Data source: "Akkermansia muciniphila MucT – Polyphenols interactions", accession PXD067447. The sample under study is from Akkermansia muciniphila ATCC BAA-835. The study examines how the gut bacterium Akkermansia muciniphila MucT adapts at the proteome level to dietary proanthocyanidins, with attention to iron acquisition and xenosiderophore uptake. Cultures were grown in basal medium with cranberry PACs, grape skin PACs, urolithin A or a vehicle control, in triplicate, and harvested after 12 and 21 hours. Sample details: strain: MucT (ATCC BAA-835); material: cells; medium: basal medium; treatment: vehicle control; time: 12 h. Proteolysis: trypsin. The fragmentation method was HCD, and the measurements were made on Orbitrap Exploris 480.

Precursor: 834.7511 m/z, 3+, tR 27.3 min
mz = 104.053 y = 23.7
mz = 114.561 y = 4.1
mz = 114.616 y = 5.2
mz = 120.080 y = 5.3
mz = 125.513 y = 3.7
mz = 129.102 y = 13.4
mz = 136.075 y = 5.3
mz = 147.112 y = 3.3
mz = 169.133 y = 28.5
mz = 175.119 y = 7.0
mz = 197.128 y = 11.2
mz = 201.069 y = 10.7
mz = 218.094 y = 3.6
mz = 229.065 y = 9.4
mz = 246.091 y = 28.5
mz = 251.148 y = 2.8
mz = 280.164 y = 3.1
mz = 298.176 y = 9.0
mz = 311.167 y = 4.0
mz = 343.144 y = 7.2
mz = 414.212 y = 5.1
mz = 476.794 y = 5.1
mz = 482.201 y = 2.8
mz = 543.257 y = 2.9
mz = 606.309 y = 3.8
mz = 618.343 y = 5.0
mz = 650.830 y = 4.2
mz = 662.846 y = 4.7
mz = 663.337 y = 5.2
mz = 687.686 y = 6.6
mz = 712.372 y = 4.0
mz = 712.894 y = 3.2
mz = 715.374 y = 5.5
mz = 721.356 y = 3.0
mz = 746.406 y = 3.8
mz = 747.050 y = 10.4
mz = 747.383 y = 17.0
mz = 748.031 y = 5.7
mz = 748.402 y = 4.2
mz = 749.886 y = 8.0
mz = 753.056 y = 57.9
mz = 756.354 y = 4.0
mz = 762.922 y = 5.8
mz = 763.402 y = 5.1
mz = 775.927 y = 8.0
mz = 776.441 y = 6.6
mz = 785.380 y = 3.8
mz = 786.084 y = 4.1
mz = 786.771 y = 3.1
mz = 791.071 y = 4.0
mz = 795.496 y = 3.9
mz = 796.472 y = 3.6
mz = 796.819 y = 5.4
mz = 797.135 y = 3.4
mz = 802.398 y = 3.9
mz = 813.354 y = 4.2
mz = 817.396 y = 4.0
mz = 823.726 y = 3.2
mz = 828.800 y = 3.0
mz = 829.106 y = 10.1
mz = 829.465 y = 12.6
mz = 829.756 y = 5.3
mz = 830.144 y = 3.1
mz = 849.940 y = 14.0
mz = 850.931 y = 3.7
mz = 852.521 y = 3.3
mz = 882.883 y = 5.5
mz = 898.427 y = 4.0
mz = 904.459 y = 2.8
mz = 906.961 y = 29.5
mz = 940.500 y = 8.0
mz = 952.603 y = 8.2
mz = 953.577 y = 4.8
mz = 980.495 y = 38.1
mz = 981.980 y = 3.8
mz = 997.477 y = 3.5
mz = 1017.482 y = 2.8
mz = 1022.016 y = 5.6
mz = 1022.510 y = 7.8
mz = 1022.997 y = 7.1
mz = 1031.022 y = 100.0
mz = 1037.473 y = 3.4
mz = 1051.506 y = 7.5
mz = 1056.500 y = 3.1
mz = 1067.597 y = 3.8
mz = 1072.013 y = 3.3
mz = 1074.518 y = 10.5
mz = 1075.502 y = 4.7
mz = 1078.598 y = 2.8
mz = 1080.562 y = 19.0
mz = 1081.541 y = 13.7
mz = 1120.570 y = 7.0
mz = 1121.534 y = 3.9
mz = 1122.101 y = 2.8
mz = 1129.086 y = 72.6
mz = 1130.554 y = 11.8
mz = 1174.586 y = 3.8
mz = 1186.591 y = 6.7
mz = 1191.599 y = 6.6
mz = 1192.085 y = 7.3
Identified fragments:
mz,ion
175.12,y1
746.41,y7
940.50,y9
606.31,y11 2+
662.85,y12 2+
762.92,y14 2+
849.94,y15 2+
906.96,y16 2+
980.50,y17 2+
1031.02,y18 2+
1080.56,y19 2+
1129.09,y20 2+
753.06,y20 3+
791.07,y21 3+
246.09,b2
343.14,b3
543.26,b5
1022.02,y18-H2O 2+
1022.51,y18-NH3 2+
1120.57,y20-NH3 2+
229.07,b2-NH3
218.09,a2
169.13,int. PV-CO
197.13,int. PV
280.16,int. PVT-H2O
298.18,int. PVT
104.05,imm(M)
120.08,imm(F)
Candidates:
1. MNPVTFNC[+71.0371]TVLRDGHQSLAATR	good
Modified residues: propionamide on C8 | Elemental formula: C105H172N34O33S2 | Precursor error: +1.9 ppm | Bonds covered: 13 of 21 | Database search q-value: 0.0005 | Source protein: Methylmalonyl-CoA carboxytransferase (Amuc_2034, B2UP73) | Position in protein: 1-22 | Species: Akkermansia muciniphila | Stretches of unproven order: T9-V10, R12-D13, G14-H15, Q16-T21